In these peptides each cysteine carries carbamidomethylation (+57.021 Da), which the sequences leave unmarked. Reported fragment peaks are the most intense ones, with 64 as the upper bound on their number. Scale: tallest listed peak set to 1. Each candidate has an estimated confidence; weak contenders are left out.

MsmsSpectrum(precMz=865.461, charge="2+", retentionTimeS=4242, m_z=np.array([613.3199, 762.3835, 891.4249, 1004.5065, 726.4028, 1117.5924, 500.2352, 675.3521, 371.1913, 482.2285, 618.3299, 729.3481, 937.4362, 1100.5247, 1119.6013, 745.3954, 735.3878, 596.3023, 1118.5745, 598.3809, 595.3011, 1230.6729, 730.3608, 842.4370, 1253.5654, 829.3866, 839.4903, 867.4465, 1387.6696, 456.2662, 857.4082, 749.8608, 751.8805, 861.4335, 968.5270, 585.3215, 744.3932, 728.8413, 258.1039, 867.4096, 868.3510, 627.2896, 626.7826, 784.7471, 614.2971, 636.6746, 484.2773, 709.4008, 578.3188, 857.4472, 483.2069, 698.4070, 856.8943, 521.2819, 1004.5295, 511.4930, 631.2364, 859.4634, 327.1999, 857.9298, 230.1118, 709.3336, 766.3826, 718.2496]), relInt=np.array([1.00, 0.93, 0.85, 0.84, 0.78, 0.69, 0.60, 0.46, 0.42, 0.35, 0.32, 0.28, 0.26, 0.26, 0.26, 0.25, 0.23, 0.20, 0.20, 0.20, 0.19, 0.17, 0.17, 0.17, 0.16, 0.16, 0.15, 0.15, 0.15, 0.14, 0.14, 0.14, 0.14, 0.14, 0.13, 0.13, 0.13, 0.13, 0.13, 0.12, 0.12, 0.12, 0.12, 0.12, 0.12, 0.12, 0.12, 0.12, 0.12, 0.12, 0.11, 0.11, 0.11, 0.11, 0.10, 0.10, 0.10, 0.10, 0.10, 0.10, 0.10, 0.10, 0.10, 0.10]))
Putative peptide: ELQEIILESGPMGVSK (confidence 99%)
Modified residues: none
Formula: C75H128N18O26S
Theoretical neutral mass: 1728.8968 Da
Matched intensity: 60%
Bond coverage: 10 of 15
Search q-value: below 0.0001
Ion assignments: 371.1913 is b3, 482.2285 is b4-H2O, 483.2069 is b4-NH3, 484.2773 is LQEI internal, 500.2352 is b4, 521.2819 is y5, 585.3215 is a5, 595.3011 is b5-H2O, 596.3023 is b5-NH3, 613.3199 is b5, 618.3299 is y6, 675.3521 is y7, 698.4070 is a6, 726.4028 is b6, 735.3878 is y14-H2O++, 744.3932 is y14++, 762.3835 is y8, 839.4903 is b7, 891.4249 is y9, 968.5270 is b8, 1004.5065 is y10, 1117.5924 is y11, 1230.6729 is y12

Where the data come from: This sample is of Adineta vaga origin. Experimental condition: material: whole animal soluble protein extract. Protease for the digest: trypsin. Mass spectrometer: timsTOF Pro.